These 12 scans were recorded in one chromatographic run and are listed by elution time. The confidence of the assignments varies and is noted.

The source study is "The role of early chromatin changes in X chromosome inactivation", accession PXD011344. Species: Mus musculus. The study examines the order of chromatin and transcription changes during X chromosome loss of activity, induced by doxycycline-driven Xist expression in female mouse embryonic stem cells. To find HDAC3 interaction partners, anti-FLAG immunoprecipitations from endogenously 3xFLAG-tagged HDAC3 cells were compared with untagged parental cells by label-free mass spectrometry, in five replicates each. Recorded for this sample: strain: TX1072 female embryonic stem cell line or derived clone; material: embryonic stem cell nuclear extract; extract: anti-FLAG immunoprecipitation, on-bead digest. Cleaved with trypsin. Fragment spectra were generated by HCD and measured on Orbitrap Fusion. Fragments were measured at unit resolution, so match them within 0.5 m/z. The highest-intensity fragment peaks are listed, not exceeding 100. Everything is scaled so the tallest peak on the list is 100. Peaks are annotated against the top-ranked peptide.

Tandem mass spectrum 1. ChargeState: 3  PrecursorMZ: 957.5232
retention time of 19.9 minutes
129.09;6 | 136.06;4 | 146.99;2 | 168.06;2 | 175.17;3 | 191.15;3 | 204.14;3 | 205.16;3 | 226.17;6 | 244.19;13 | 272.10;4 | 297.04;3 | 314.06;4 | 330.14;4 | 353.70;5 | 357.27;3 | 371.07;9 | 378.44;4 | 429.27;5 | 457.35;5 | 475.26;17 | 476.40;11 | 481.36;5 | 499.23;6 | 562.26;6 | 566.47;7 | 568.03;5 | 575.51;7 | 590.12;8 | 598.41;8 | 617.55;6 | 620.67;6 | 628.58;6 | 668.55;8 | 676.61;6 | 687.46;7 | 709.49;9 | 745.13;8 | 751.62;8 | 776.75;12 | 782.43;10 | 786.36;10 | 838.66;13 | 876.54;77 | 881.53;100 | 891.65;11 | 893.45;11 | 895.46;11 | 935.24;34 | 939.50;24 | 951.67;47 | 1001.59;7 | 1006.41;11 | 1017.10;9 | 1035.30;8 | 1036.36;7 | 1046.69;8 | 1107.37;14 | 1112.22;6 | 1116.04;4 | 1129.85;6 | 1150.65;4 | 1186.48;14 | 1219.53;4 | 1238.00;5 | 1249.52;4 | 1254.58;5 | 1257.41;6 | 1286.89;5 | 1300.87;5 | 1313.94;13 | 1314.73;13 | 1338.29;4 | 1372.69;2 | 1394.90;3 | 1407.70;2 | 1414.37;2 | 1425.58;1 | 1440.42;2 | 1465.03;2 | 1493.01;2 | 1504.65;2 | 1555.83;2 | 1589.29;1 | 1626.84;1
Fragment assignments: 244.19 = y2 | 357.27 = y3 | 786.36 = y7 | 1001.59 = y9 | 1186.48 = y20++ | 881.53 = y22+++ | 499.23 = b4 | 709.49 = b6 | 935.24 = b15++ | 1257.41 = b21++ | 1313.94 = b22++ | 876.54 = b22+++ | 129.09 = y1-H2O | 226.17 = y2-H2O | 481.36 = b4-H2O | 1046.69 = b9-NH3 | 838.66 = b7 or b21+++ | 895.46 = y15-H2O++ or y15-NH3++ | 951.67 = parent-H2O+++ | 136.06 = Imm-Y
ID: IDNRPLEKPYIREEDKSKPGFLPK picked at isotope +1
Certainty: unlikely
Lower-ranked matches: none

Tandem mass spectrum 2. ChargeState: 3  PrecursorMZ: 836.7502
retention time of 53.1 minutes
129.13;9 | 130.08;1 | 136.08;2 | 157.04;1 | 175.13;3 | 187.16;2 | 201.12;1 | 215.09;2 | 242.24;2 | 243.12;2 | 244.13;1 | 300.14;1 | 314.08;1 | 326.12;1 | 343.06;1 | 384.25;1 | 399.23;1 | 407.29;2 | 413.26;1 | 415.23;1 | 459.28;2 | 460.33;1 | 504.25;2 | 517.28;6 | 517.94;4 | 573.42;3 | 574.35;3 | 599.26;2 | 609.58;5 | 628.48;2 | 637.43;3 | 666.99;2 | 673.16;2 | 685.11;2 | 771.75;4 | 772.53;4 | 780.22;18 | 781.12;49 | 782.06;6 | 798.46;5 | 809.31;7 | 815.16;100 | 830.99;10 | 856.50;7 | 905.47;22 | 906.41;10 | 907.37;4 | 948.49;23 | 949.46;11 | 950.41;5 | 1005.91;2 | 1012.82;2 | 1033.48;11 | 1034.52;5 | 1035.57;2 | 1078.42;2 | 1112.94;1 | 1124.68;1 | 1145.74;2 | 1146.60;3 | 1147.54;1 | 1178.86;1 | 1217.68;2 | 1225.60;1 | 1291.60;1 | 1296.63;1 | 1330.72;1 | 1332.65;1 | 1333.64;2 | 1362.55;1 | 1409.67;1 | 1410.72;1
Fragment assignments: 175.13 = y1 | 504.25 = y4 | 905.47 = y8 | 1033.48 = y9 | 517.28 = y9++ | 1146.60 = y10 | 609.58 = y11++ | 666.99 = y12++ | 781.12 = y14++ | 599.26 = b5 | 948.49 = b8 | 129.13 = a1 | 906.41 = y8 isotope | 949.46 = b8 isotope | 1034.52 = y9 isotope | 1147.54 = y10 isotope
ID: RQVQSLTC[Dioxidation]EVDALKGTNESLER
Certainty: probable
Lower-ranked matches: none

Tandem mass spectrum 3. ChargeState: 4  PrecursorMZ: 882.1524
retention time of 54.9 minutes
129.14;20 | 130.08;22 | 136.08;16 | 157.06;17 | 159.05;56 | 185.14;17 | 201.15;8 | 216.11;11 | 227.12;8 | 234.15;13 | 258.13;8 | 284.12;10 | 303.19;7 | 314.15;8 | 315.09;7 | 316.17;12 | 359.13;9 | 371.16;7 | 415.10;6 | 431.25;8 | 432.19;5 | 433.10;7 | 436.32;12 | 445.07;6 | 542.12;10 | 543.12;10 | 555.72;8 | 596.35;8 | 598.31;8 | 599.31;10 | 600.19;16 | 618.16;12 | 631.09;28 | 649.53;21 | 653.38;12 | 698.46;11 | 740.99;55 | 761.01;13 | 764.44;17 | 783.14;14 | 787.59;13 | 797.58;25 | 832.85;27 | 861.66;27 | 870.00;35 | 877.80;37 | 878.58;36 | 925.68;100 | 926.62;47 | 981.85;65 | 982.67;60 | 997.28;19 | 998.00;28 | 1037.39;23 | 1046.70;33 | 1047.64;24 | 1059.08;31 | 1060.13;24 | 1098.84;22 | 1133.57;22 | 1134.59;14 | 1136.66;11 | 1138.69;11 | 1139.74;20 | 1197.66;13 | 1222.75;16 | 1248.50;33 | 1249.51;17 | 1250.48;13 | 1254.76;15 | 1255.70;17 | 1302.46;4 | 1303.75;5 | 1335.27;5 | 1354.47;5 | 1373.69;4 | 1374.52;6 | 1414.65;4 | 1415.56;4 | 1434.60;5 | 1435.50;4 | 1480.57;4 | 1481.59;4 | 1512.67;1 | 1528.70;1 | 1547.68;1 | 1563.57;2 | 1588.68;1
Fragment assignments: 234.15 = y2 | 303.19 = y5++ | 1414.65 = y13 | 764.44 = y14++ | 832.85 = y15++ | 861.66 = y16++ | 598.31 = y17+++ | 925.68 = y18++ | 981.85 = y19++ | 1046.70 = y20++ | 1139.74 = y21++ | 1254.76 = y23++ | 1354.47 = y25++ | 136.08 = b2++ | 600.19 = b5 | 1133.57 = b10 | 1248.50 = b11 | 1434.60 = b12 | 1563.57 = b13 | 1222.75 = b23++ | 130.08 = y1-NH3 | 216.11 = y2-H2O | 129.14 = a1 or y1-H2O | 877.80 = parent-H2O++++ | 159.05 = Imm-W | 1134.59 = b10 isotope | 1249.51 = b11 isotope | 1415.56 = y13 isotope | 1435.50 = b12 isotope
ID: RLSENN[Deamidated]CSLDDWEIGAGHLSSSAFNSEKNESK
Certainty: possible
Lower-ranked matches: R[Deamidated]LSENNCSLDDWEIGAGHLSSSAFNSEKNESK (unlikely); RLSEN[Deamidated]NCSLDDWEIGAGHLSSSAFNSEKNESK (unlikely)
The peaks do not settle the modification site.

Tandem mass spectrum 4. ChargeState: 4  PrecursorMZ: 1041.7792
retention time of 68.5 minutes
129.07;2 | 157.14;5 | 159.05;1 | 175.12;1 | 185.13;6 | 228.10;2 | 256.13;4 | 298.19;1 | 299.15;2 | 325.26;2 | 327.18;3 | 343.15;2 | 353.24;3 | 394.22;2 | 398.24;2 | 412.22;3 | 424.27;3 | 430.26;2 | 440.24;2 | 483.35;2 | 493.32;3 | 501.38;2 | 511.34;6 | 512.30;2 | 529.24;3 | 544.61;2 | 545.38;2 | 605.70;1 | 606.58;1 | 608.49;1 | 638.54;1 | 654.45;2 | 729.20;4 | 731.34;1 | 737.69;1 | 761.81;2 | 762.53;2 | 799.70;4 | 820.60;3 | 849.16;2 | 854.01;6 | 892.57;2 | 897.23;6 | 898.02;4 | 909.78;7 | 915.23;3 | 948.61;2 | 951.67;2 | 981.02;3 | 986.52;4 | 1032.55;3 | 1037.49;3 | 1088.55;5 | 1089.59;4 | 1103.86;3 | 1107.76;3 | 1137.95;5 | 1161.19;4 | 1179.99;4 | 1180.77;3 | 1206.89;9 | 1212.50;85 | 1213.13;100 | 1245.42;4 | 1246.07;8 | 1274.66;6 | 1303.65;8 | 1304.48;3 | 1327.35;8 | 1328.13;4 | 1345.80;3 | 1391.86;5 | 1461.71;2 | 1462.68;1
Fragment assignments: 1107.76 = y20++ | 1212.50 = y34+++ | 1327.35 = y38+++ | 185.13 = b2 | 256.13 = b3 | 343.15 = b4 | 529.24 = b6 | 398.24 = y3-NH3 | 986.52 = y8-NH3 | 412.22 = b5-H2O | 511.34 = b6-H2O | 512.30 = b6-H2O isotope
ID: ALASSVPGATTLLSLHDSEVSLNAPANRENGSQAILYHCR picked at isotope +1
Certainty: possible
Lower-ranked matches: ALASSVPGATTLLSLHDSEVSLNAPANREN[Deamidated]GSQAILYHCR (unlikely); ALASSVPGATTLLSLHDSEVSLNAPAN[Deamidated]RENGSQAILYHCR (unlikely)
The extra dalton could be deamidation or an isotope peak.

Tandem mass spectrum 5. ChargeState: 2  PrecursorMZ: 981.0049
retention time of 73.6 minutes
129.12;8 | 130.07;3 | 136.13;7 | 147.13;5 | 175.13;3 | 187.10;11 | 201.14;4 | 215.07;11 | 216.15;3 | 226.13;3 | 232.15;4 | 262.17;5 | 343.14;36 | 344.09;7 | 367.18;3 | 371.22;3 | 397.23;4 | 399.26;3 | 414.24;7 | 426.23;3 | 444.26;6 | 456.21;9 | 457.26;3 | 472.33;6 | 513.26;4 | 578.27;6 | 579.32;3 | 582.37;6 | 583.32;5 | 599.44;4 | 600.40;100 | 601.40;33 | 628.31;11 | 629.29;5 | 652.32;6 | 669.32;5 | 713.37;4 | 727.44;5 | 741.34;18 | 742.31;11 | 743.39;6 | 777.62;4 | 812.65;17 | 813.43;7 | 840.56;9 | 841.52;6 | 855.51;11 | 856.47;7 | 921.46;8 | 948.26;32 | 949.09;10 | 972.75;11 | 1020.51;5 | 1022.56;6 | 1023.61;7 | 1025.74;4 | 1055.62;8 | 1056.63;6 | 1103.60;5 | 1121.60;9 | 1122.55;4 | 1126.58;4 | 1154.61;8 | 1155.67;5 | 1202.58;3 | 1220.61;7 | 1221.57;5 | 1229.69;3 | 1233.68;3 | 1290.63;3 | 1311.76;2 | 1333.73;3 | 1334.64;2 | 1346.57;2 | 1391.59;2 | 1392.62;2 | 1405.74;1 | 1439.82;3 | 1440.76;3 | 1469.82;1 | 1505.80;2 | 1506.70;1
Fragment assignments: 147.13 = y1 | 444.26 = y4 | 600.40 = y5 | 921.46 = y8 | 1020.51 = y9 | 1121.60 = y10 | 1220.61 = y11 | 1333.73 = y12 | 1505.80 = y14 | 215.07 = b2 | 343.14 = b3 | 456.21 = b4 | 513.26 = b5 | 628.31 = b6 | 741.34 = b7 | 840.56 = b8 | 129.12 = y1-H2O | 426.23 = y4-H2O | 582.37 = y5-H2O | 1103.60 = y10-H2O | 1202.58 = y11-H2O | 1022.56 = b10-H2O | 1023.61 = b10-NH3 | 855.51 = b16-H2O++ | 187.10 = a2 | 713.37 = a7 | 457.26 = b4 isotope | 601.40 = y5 isotope | 629.29 = b6 isotope | 742.31 = b7 isotope | 1122.55 = y10 isotope | 1221.57 = y11 isotope | 1334.64 = y12 isotope | 1506.70 = y14 isotope
ID: DVQIGDIVTVGEC[Dioxidation]RPLSK
Certainty: probable
Lower-ranked matches: none

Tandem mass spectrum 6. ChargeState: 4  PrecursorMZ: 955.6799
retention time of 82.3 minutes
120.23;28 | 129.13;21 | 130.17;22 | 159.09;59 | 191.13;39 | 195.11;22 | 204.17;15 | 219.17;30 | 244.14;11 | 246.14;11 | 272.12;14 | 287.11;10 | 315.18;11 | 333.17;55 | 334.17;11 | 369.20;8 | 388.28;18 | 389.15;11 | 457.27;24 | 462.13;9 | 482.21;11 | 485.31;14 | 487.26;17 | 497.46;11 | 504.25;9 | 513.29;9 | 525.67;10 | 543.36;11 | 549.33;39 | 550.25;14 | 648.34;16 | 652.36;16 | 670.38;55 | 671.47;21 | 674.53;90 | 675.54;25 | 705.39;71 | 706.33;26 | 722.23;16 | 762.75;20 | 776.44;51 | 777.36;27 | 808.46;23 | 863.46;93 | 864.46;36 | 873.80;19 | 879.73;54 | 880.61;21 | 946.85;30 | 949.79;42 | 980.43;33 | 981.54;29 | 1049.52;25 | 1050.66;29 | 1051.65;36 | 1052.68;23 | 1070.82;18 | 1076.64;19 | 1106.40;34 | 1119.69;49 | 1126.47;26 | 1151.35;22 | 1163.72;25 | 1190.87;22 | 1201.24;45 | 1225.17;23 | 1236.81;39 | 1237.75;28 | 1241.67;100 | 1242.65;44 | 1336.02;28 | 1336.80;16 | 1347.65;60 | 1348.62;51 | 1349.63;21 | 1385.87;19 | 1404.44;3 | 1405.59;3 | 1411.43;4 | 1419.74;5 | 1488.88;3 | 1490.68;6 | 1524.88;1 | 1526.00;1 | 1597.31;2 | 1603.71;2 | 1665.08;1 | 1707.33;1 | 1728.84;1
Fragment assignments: 204.17 = y2 | 462.13 = y4 | 549.33 = y5 | 648.34 = y6 | 705.39 = y7 | 776.44 = y8 | 863.46 = y9 | 1049.52 = y10 | 1106.40 = y11 | 1347.65 = y14 | 674.53 = y14++ | 946.85 = y26+++ | 1201.24 = y32+++ | 219.17 = b2 | 722.23 = b6 | 1236.81 = b20++ | 1385.87 = b24++ | 129.13 = y1-H2O | 130.17 = y1-NH3 | 191.13 = a2 | 315.18 = b3-H2O or y3-H2O | 333.17 = y3 or b3 | 159.09 = Imm-W | 550.25 = y5 isotope | 706.33 = y7 isotope | 777.36 = y8 isotope | 864.46 = y9 isotope | 1348.62 = y14 isotope
ID: FANMEEFINEDKQEMEKNLMPGSGWSAGVSEEGK picked at isotope +1
Certainty: possible
Lower-ranked matches: FAN[Deamidated]MEEFINEDKQEMEKNLMPGSGWSAGVSEEGK (unlikely); FANMEEFIN[Deamidated]EDKQEMEKNLMPGSGWSAGVSEEGK (unlikely); FANMEEFINEDKQEMEKN[Deamidated]LMPGSGWSAGVSEEGK (unlikely)
The extra dalton could be deamidation or an isotope peak.

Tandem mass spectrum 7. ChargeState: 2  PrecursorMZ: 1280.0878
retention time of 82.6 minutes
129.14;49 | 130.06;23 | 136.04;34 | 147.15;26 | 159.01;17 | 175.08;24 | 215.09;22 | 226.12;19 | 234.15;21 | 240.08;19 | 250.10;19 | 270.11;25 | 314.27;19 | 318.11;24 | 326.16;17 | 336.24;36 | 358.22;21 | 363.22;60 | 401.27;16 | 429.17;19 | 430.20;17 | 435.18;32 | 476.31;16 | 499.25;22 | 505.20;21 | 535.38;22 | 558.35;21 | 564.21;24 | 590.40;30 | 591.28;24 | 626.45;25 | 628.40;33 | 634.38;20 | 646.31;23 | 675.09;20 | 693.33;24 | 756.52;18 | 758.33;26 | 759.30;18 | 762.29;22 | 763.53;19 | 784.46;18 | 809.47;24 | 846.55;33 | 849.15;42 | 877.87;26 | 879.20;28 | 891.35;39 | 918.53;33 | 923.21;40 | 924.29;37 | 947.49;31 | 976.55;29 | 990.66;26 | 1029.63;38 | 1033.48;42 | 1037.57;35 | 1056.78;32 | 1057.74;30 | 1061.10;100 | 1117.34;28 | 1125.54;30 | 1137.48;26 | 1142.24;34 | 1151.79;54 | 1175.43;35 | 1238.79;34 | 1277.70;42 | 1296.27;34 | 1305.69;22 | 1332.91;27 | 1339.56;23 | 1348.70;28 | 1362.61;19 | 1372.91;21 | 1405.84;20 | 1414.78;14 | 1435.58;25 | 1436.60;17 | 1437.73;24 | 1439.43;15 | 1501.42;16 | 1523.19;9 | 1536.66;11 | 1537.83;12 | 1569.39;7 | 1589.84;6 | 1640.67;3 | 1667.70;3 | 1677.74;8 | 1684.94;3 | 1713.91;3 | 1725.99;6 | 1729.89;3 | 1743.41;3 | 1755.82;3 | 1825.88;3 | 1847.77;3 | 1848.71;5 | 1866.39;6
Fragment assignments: nothing assigned
ID: none found

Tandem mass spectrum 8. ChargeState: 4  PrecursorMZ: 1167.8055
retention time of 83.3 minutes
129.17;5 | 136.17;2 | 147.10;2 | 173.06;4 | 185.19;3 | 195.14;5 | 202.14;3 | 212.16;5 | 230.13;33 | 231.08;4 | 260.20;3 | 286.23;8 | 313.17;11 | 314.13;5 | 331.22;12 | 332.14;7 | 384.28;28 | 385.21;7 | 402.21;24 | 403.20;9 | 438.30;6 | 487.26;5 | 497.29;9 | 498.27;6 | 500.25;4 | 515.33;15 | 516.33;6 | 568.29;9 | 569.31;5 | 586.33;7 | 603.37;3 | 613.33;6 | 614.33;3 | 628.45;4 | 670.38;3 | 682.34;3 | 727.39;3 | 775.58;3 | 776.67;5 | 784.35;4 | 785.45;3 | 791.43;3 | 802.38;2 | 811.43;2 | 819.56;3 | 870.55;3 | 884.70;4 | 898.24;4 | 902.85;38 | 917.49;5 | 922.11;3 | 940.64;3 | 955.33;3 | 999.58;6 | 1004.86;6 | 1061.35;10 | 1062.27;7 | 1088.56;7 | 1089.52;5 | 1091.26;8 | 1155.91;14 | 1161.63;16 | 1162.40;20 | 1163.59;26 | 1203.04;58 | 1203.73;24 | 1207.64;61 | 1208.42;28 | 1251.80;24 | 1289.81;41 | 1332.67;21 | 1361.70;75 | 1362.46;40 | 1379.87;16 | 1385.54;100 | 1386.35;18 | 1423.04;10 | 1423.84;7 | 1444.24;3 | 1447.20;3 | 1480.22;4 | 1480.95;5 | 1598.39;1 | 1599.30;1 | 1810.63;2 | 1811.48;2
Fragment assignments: 147.10 = y1 | 438.30 = y3 | 682.34 = y5 | 811.43 = y6 | 1088.56 = y8 | 1447.20 = y23++ | 1207.64 = y30+++ | 1361.70 = y34+++ | 1423.04 = y36+++ | 230.13 = b2 | 331.22 = b3 | 402.21 = b4 | 515.33 = b5 | 586.33 = b6 | 802.38 = b8 | 917.49 = b9 | 1155.91 = b31+++ | 129.17 = y1-H2O | 212.16 = b2-H2O | 313.17 = b3-H2O | 384.28 = b4-H2O | 497.29 = b5-H2O | 568.29 = b6-H2O | 784.35 = b8-H2O | 202.14 = a2 | 1332.67 = a13 or y33+++ | 136.17 = Imm-Y | 403.20 = b4 isotope | 516.33 = b5 isotope | 1089.52 = y8 isotope
ID: TQTAIASEDMPNTLTEAEKLLTQHENIKNEIDNYEEDYQK picked at isotope +1
Certainty: likely
Lower-ranked matches: none

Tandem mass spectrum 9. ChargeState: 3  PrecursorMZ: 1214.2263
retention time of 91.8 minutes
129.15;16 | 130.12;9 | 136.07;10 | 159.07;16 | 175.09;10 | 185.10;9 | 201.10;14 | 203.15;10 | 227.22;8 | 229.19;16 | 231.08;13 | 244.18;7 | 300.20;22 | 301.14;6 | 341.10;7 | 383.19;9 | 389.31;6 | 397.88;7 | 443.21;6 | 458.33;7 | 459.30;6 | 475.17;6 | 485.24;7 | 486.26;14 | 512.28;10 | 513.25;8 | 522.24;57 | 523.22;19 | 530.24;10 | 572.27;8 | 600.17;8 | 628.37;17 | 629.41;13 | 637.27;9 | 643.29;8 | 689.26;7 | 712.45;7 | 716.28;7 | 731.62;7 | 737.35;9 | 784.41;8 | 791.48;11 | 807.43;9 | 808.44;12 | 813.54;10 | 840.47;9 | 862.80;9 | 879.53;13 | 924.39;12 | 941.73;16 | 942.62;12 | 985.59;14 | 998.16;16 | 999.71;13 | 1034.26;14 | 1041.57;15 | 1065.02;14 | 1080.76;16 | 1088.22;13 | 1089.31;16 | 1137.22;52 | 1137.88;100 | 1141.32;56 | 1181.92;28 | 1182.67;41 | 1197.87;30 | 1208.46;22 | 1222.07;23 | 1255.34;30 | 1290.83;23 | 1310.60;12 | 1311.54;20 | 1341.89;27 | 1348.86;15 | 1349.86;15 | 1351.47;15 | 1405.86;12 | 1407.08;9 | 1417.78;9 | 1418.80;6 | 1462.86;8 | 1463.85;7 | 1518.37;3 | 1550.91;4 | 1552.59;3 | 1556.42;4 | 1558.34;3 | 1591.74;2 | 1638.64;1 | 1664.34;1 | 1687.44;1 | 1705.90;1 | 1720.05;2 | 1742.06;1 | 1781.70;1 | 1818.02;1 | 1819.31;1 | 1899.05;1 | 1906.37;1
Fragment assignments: 175.09 = y1 | 522.24 = y4 | 637.27 = y5 | 600.17 = y9++ | 1141.32 = y21++ | 1197.87 = y22++ | 1255.34 = y23++ | 1290.83 = y24++ | 1405.86 = y26++ | 1556.42 = y28++ | 1591.74 = y29++ | 1137.88 = y31+++ | 231.08 = b2 | 530.24 = b5 | 716.28 = b6 | 1417.78 = b13 | 1552.59 = y13-NH3 | 512.28 = b5-H2O | 203.15 = a2 | 300.20 = a3 | 1208.46 = parent-H2O+++ | 136.07 = Imm-Y | 159.07 = Imm-W | 523.22 = y4 isotope | 1418.80 = b13 isotope
ID: TEPMAWN[Deamidated]ETADLGLDIGAQGEALGYRQDDPSYR
Certainty: possible
Lower-ranked matches: TEPMAWNETADLGLDIGAQGEALGYRQDDPSYR picked at isotope +1 (unlikely); TEPMAWNETADLGLDIGAQ[Deamidated]GEALGYRQDDPSYR (unlikely)

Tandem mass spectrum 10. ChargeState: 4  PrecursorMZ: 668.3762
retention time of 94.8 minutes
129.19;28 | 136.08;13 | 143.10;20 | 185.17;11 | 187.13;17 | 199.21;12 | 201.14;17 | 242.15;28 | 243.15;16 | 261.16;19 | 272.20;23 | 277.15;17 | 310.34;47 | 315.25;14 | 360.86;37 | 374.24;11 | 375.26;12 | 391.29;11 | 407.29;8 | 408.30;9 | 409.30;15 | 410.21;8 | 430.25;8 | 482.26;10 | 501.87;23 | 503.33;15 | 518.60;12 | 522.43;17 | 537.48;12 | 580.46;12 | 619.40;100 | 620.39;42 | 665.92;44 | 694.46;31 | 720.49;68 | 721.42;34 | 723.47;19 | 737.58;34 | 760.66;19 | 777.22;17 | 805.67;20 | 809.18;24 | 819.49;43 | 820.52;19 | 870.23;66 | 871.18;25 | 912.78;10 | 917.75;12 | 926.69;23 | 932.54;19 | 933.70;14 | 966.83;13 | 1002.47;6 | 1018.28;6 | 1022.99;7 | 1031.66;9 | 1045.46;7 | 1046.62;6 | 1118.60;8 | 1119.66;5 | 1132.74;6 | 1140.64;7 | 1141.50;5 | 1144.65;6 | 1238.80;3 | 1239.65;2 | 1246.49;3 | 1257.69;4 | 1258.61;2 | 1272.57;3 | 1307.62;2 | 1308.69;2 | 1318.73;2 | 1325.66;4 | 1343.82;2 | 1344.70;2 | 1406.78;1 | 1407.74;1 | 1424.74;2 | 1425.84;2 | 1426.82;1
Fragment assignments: 272.20 = y2 | 409.30 = y3 | 522.43 = y4 | 619.40 = y5 | 310.34 = y5++ | 720.49 = y6 | 360.86 = y6++ | 819.49 = y7 | 932.54 = y8 | 1118.60 = y10 | 760.66 = y14++ | 482.26 = b4 | 694.46 = b6 | 1238.80 = b11 | 1325.66 = b12 | 1424.74 = b13 | 777.22 = b14++ | 518.60 = b14+++ | 805.67 = b15++ | 537.48 = b15+++ | 870.23 = b16++ | 580.46 = b16+++ | 926.69 = b17++ | 391.29 = y3-H2O | 1406.78 = b13-H2O | 917.75 = b17-H2O++ | 620.39 = y5 isotope | 721.42 = y6 isotope | 820.52 = y7 isotope | 933.70 = y8 isotope | 1119.66 = y10 isotope | 1239.65 = b11 isotope | 1407.74 = b13-H2O isotope | 1425.84 = b13 isotope
ID: ELKE[Dehydrated]LVKELSSSVQGELVTPLHPR
Certainty: possible
Lower-ranked matches: ELKELVKE[Dehydrated]LSSSVQGELVTPLHPR (unlikely); ELKELVKELS[Dehydrated]SSVQGELVTPLHPR (unlikely)
The peaks do not settle the modification site.

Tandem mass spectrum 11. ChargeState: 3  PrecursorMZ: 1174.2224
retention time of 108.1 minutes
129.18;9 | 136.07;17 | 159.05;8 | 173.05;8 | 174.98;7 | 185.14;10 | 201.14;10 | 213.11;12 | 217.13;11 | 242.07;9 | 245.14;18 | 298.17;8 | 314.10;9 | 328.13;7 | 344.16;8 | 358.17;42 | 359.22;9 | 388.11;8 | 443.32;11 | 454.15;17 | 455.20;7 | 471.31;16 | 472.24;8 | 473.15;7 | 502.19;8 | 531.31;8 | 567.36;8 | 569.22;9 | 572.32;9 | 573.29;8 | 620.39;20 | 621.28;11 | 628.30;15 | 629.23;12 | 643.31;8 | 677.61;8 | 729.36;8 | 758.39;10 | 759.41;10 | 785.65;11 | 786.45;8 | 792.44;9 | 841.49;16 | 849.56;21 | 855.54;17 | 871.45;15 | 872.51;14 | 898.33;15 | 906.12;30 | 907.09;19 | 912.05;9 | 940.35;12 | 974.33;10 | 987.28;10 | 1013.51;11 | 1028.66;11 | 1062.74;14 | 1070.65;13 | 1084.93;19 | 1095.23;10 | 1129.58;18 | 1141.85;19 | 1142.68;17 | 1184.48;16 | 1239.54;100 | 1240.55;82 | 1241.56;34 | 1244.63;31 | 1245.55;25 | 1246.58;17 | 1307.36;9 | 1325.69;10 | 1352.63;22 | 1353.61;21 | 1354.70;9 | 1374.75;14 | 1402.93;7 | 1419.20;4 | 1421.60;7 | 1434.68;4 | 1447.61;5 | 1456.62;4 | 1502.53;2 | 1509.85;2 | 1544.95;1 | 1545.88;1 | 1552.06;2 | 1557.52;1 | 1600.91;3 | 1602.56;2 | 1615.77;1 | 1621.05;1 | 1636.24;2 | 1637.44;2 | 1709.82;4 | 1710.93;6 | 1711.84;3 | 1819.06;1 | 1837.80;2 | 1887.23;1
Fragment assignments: 841.49 = y7 | 898.33 = y8 | 1013.51 = y9 | 1239.54 = y11 | 620.39 = y11++ | 1352.63 = y12 | 1709.82 = y15 | 855.54 = y15++ | 912.05 = y16++ | 1325.69 = y23++ | 531.31 = b5 | 758.39 = b7 | 871.45 = b8 | 1129.58 = b10 | 1244.63 = b11 | 1456.62 = b13 | 785.65 = b14++ | 1028.66 = b18++ | 1141.85 = b20++ | 471.31 = y4-NH3 | 1447.61 = y13-H2O | 185.14 = b2-H2O | 242.07 = b3-H2O | 136.07 = Imm-Y | 1240.55 = y11 isotope | 1245.55 = b11 isotope | 1353.61 = y12 isotope
ID: SDGRDVQLEEDPDLQ[Deamidated]LPFLLPEDGYSCDVVR
Certainty: possible
Lower-ranked matches: SDGRDVQLEEDPDLQLPFLLPEDGYSCDVVR picked at isotope +1 (unlikely)
The extra dalton could be deamidation or an isotope peak.

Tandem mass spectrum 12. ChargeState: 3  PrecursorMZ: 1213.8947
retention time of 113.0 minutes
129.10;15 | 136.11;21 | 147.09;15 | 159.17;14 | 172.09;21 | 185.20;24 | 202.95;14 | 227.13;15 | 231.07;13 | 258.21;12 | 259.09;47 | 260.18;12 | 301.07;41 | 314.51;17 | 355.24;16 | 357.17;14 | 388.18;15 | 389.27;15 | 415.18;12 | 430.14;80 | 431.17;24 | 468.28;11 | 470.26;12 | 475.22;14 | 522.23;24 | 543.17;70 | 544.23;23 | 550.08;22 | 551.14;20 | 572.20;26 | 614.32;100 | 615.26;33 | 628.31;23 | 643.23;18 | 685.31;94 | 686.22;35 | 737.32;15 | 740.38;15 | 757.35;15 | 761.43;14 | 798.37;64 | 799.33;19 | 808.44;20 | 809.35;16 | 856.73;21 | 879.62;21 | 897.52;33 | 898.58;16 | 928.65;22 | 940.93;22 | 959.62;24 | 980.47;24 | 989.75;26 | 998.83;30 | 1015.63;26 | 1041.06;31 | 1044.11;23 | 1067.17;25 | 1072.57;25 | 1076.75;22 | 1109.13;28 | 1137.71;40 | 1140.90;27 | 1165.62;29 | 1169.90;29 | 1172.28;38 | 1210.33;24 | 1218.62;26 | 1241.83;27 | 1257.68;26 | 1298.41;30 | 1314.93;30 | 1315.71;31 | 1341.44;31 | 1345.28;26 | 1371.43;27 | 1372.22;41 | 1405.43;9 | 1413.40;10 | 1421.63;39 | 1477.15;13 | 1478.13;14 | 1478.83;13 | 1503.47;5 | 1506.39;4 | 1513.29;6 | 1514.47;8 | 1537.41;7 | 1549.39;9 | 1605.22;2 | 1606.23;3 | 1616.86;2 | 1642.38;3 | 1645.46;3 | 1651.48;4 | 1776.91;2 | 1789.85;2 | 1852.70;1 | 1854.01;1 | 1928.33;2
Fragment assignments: nothing assigned
ID: unassigned